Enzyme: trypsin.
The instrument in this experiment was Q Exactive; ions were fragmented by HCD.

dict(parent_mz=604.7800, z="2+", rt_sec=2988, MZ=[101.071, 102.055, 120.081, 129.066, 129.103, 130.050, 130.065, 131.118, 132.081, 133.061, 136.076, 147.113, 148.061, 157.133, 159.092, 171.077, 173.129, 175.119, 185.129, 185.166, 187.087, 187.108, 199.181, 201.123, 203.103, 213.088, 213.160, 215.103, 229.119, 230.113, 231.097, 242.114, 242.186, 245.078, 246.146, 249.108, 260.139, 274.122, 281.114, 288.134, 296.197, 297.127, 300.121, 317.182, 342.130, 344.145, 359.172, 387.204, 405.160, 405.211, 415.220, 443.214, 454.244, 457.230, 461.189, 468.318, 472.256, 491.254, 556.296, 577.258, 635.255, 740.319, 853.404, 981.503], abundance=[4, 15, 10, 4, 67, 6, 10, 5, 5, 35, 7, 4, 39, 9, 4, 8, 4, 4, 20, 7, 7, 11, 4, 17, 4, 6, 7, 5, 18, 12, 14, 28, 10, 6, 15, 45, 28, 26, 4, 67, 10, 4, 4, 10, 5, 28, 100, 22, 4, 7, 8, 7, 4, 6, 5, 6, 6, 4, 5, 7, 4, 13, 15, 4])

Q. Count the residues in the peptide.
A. 11 amino acid residues.

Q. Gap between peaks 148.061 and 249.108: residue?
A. The step is 101.047; threonine (T) has residue mass 101.048 and matches it.

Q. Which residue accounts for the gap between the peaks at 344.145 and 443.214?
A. The residue mass of valine (V) is 99.068, which matches the gap of 99.069.

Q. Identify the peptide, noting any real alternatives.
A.
1) VEDVLSSTETE | 99%

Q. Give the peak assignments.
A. 148.06 (y1), 249.11 (y2), 229.12 (b2), 344.15 (b3), 443.21 (b4), 556.30 (b5), 130.05 (y1-H2O), 231.10 (y2-H2O), 461.19 (y4-H2O), 635.26 (y6-H2O), 201.12 (a2), 415.22 (a4), 405.16 (int. SSTE), 457.23 (int. EDVL), 102.06 (immonium E)

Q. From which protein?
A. Carbohydrate binding module family 25 domain-containing protein (AXG93_1712s1580, A0A176VYV4), residues 895 to 905 (other genes whose proteins hold it: 1).